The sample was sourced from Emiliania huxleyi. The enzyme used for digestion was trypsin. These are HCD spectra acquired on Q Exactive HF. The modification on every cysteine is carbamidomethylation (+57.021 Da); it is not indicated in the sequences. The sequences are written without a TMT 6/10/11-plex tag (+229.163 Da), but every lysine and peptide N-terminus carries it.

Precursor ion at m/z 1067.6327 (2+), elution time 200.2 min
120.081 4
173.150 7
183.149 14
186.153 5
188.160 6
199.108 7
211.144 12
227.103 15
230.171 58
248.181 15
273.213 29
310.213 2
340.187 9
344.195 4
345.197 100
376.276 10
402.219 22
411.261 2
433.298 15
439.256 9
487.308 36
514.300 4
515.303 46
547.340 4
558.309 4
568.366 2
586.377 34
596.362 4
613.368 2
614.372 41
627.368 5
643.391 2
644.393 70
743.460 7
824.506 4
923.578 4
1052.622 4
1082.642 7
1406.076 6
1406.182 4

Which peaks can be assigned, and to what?
y1 +K at 376.276 | y2 +G at 433.298 | y3 +N at 547.340 | y4 +P at 644.393 | y5 +V at 743.460 | y8 +PEI at 1082.642 | b1 +N(deam) at 345.197 | b2 +G at 402.219 | b3 +L at 515.303 | b4 +V at 614.372 | b6 +PI at 824.506 | b7 +V at 923.578 | b8 +E at 1052.622 | y4-NH3 at 627.368 | b4-H2O at 596.362 | a3 at 487.308 | a4 at 586.377 | PI-CO internal at 183.149 | EP-CO internal at 199.108 | PI internal at 211.144 | EP internal at 227.103 | LVP internal at 310.213 | PEI internal at 340.187 | PIVE internal at 439.256 | intact tag at 230.171

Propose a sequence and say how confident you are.
N(deam)GLVPIVEPEIVPNGK (99%)

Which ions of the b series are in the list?
b1, b2, b3, b4, b6, b7 and b8.

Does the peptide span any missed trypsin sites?
The peptide contains none.